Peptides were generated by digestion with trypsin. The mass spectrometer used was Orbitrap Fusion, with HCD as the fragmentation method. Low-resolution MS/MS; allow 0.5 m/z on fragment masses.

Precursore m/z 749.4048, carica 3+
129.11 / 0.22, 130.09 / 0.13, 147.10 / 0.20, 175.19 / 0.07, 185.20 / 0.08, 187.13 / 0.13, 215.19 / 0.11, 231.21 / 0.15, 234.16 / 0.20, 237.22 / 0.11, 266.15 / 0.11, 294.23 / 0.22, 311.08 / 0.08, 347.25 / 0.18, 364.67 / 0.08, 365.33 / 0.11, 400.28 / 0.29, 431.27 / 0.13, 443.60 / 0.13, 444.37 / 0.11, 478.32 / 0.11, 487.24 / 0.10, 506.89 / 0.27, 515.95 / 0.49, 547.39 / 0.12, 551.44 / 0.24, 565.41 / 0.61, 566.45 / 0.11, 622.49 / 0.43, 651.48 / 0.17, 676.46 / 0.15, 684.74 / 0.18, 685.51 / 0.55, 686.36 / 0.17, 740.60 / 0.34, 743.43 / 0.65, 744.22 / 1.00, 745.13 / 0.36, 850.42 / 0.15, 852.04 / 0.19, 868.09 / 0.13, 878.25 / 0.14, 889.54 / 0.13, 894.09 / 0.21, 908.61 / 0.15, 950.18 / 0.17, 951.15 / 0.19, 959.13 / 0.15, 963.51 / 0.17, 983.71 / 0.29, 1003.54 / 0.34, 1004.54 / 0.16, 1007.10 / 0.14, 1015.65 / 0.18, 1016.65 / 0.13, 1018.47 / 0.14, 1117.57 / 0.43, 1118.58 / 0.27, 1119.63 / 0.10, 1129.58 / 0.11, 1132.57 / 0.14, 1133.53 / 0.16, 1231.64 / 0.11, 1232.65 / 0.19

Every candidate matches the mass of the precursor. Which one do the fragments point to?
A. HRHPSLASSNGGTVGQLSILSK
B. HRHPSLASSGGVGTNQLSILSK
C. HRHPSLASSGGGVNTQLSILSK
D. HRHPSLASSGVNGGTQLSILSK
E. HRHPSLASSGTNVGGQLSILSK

Final answer: D, HRHPSLASSGVNGGTQLSILSK. Matched b and y ions stand at 17 for A, 18 for B, 20 for C, 22 for D and 17 for E.

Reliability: 0.99
Peak assignments:
ion	m/z
y1	147.10
y2	234.16
y3	347.25
y5	547.39
y8	889.54
y10	1003.54
y11	1117.57
y19 2+	908.61
b2	294.23
b3	431.27
b6 2+	364.67
b7 2+	400.28
b10 2+	515.95
b11	1129.58
b11 2+	565.41
b12 2+	622.49
b17 2+	850.42
b18 2+	894.09
b20 2+	1007.10
y1-H2O	129.11
a2	266.15
b9 2+ or b15 3+	487.24
p-H2O 3+	743.43
y10 13C	1004.54
y11 13C	1118.58